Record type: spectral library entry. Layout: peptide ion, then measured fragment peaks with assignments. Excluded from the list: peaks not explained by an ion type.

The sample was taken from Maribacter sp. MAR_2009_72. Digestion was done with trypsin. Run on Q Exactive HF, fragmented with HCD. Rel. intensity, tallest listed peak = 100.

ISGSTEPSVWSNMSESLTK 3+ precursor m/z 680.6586
147.113 (15) [y1] 159.092 (100) [Imm-W] 173.129 (21) [a2] 201.123 (20) [b2] 248.161 (36) [y2]
266.150 (13) [PSV-H2O internal] 284.160 (14) [PSV internal] 361.243 (9) [y3] 448.277 (23) [y4] 557.256 (10) [b6-H2O]
575.265 (19) [b6] 577.321 (13) [y5] 664.353 (65) [y6] 741.341 (17) [b8-H2O] 759.351 (9) [b8]
795.392 (28) [y7] 840.411 (18) [b9-H2O] 858.420 (17) [b9] 909.434 (35) [y8] 979.440 (12) [y9-NH3]
996.467 (63) [y9] 1165.521 (13) [y10-NH3] 1182.544 (40) [y10]
Reliability: 99%

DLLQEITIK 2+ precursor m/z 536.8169
84.045 (4) [Imm-E-H2O] 84.081 (10) [Imm-K-NH3] 86.097 (100) [Imm-L/I] 88.040 (3) [a1] 101.071 (4) [Imm-Q]
102.055 (4) [Imm-E] 129.102 (13) [y1-H2O] 130.086 (6) [y1-NH3] 147.113 (14) [y1] 187.144 (2) [IT-CO internal]
197.129 (2) [IT-H2O internal] 201.123 (54) [a2] 215.139 (2) [IT internal] 229.118 (26) [b2] 242.150 (7) [LQ internal]
258.108 (2) [QE internal] 260.197 (5) [y2] 342.202 (3) [b3] 361.244 (9) [y3] 371.194 (4) [LQE internal]
422.757 (2) [y7^2+] 474.329 (4) [y4] 603.373 (13) [y5] 713.413 (2) [y6-H2O] 714.406 (7) [y6-NH3]
731.429 (15) [y6] 844.512 (13) [y7]
Reliability: 99%

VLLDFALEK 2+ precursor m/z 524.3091
84.045 (6) [Imm-E-H2O] 84.081 (9) [Imm-K-NH3] 86.097 (100) [Imm-L/I] 102.055 (2) [Imm-E] 120.081 (44) [Imm-F]
129.102 (13) [y1-H2O] 130.086 (4) [y1-NH3] 147.113 (7) [y1] 157.134 (4) [AL-CO internal] 185.128 (3) [AL internal]
185.165 (40) [a2] 201.123 (21) [LD-CO internal] 213.160 (16) [b2] 219.113 (3) [FA internal] 229.117 (6) [LD internal]
334.141 (7) [DFA internal] 376.186 (3) [LDF internal] 389.238 (4) [y3] 447.223 (5) [LDFA internal] 460.274 (3) [y4]
607.347 (7) [y5] 722.371 (7) [y6] 835.454 (16) [y7] 948.537 (2) [y8]
Reliability: 99%

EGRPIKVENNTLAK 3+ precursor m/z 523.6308
129.102 (100) [y1-H2O] 130.086 (45) [y1-NH3] 147.113 (66) [y1] 200.139 (6) [y2-H2O] 201.123 (22) [y2-NH3]
218.150 (26) [y2] 229.119 (6) [VE internal] 325.162 (7) [b3-H2O] 331.234 (6) [y3] 343.171 (19) [b3]
381.735 (21) [b7-H2O^2+] 390.739 (17) [b7^2+] 480.618 (9) [y13^3+] 517.626 (25) [p-H2O^3+] 517.959 (29) [p-NH3^3+]
525.312 (17) [a5] 535.299 (28) [b5-H2O] 553.308 (25) [b5] 610.816 (13) [b11-H2O^2+] 611.318 (16) [b11-NH3^2+]
660.366 (30) [y6] 667.366 (6) [b12-H2O^2+] 676.371 (7) [b12^2+] 681.405 (40) [b6] 789.410 (41) [y7]
888.477 (17) [y8]
Reliability: 99%

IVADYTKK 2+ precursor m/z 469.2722
72.081 (46) [Imm-V] 84.081 (22) [Imm-K-NH3] 86.097 (100) [Imm-L/I] 129.102 (29) [y1-H2O] 130.086 (11) [y1-NH3]
136.076 (13) [Imm-Y] 147.113 (12) [y1] 185.165 (59) [a2] 213.160 (25) [b2] 230.150 (6) [TK internal]
275.207 (9) [y2] 376.255 (4) [y3] 451.181 (4) [ADYT internal] 539.316 (6) [y4] 654.344 (6) [y5]
725.381 (37) [y6]
Reliability: 99%

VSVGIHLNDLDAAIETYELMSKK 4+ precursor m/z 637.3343
187.108 (56) [b2] 362.239 (21) [y3] 493.284 (20) [y4] 582.306 (23) [b11^2+] 606.362 (24) [y5]
735.406 (32) [y6] 898.469 (68) [y7] 977.501 (28) [y17^2+] 999.519 (88) [y8] 1110.550 (31) [y9-H2O]
1128.563 (100) [y9] 1241.652 (35) [y10]
Reliability: 99%